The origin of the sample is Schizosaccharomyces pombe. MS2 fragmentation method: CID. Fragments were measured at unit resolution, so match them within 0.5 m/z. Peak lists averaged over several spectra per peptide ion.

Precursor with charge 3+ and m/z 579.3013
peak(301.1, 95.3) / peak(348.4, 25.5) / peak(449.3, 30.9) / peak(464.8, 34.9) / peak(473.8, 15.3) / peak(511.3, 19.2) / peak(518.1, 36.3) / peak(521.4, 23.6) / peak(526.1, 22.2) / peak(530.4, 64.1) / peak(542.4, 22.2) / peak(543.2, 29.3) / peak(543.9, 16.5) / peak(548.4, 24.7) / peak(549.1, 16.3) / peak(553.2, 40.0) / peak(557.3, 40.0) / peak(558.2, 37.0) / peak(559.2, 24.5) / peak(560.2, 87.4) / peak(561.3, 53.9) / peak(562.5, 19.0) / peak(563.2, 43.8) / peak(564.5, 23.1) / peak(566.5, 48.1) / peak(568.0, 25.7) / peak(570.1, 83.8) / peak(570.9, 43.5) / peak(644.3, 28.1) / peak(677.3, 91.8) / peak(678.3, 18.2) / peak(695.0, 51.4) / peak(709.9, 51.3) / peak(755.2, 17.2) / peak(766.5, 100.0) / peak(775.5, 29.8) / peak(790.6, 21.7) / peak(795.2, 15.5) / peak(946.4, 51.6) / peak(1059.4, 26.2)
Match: SVIC(cam)NSLTALVETNSK
Estimated confidence: fairly high
Formula: C72H126N20O27S | Theoretical neutral mass: 1734.8822 Da | Protein's organism: Schizosaccharomyces pombe
What each peak is: 449.3: y4, 464.8: b9-H2O(2+), 473.8: b9(2+), 521.4: b10-H2O(2+), 530.4: b10(2+), 644.3: b12(2+) or b6-NH3, 677.3: y6, 678.3: y6 iso1, 695.0: b13(2+), 775.5: y14(2+), 790.6: y7, 795.2: b15(2+), 946.4: b9, 1059.4: b10